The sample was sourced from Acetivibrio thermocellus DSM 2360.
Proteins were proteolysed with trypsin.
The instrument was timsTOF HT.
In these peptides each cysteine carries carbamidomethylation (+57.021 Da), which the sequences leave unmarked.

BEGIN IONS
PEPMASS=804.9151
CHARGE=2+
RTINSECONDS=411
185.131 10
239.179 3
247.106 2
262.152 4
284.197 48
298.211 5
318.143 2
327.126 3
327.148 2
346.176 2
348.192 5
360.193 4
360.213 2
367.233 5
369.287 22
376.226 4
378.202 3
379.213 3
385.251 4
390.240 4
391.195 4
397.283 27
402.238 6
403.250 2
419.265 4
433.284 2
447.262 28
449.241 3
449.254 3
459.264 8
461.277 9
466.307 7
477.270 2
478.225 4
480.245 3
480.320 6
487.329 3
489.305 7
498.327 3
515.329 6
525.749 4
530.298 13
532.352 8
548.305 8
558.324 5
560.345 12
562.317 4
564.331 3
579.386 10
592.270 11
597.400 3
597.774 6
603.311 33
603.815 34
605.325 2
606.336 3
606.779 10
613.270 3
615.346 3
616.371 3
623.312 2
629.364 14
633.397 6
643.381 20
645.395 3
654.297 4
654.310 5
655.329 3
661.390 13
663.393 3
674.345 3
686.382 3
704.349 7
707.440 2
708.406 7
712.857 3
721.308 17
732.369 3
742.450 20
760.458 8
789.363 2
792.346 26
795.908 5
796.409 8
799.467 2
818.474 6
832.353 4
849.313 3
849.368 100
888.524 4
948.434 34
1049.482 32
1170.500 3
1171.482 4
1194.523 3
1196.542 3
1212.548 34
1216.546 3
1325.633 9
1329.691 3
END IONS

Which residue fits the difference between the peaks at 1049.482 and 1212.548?
The observed gap, 163.066, agrees with the residue mass of tyrosine (Y), 163.063.

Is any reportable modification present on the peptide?
No modifications to list.

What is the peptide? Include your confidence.
1. IAVLYTVGAENSESR (0.99)

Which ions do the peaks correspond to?
185.131  b2
262.152  y2
284.197  b3
360.193  int LYT-H2O
369.287  a4
376.226  int VLY
378.202  int LYT
391.195  y3
397.283  b4
447.262  int AVLY
477.270  int VLYT
478.225  y4
532.352  a5
560.345  b5
592.270  y5
597.774  y11-H2O++
606.779  y11++
633.397  a6
643.381  b6-H2O
654.310  y12-H2O++
661.390  b6
704.349  y13-NH3++
712.857  y13++
721.308  y6
742.450  b7-H2O
760.458  b7
792.346  y7
795.908  parent-H2O++
796.409  parent-NH3++
799.467  b8-H2O
832.353  y8-NH3
849.368  y8
888.524  b9
948.434  y9
1049.482  y10
1194.523  y11-H2O
1212.548  y11
1325.633  y12
1329.691  b13-H2O

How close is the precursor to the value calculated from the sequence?
Theory gives m/z 804.9150; the error is then +0.1 ppm.

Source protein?
Periplasmic binding protein/LacI transcriptional regulator (Cthe_0393, A3DCF2), residues 165 to 179.